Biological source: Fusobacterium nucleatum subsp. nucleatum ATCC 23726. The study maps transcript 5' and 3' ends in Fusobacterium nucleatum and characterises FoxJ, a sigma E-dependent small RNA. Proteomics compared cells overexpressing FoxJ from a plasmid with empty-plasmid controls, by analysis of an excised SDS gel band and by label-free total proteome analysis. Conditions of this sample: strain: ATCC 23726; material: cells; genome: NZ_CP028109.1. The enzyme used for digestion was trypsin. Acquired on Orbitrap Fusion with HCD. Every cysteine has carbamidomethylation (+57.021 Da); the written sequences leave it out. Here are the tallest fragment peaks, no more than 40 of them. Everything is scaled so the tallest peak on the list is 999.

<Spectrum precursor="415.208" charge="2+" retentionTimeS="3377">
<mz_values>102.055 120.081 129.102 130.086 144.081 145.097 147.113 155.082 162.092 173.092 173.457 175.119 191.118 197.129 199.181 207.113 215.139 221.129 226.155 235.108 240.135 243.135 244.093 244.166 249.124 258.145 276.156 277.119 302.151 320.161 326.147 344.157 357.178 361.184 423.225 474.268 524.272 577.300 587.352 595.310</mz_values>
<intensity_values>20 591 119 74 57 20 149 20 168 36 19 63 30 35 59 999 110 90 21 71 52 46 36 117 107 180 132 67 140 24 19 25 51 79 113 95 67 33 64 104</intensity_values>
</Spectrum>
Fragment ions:
- 147.11: y1 +K
- 276.16: y2 +E
- 423.23: y3 +F
- 524.27: y4 +T
- 595.31: y5 +A
- 235.11: b2 +SF
- 129.10: y1-H2O
- 130.09: y1-NH3
- 258.15: y2-H2O
- 577.30: y5-H2O
- 207.11: a2
- 145.10: internal-AT-CO
- 155.08: internal-AT-H2O
- 173.09: internal-AT
- 221.13: internal-TF-CO
- 249.12: internal-TF
- 277.12: internal-FE
- 302.15: internal-FAT-H2O
- 320.16: internal-FAT
- 102.06: immonium E
- 120.08: immonium F
Interpretation: SFATFEK
Match confidence: very high
Close rivals: none found
Elemental formula: C39H56N8O12 | Calculated mass: 828.4018 Da | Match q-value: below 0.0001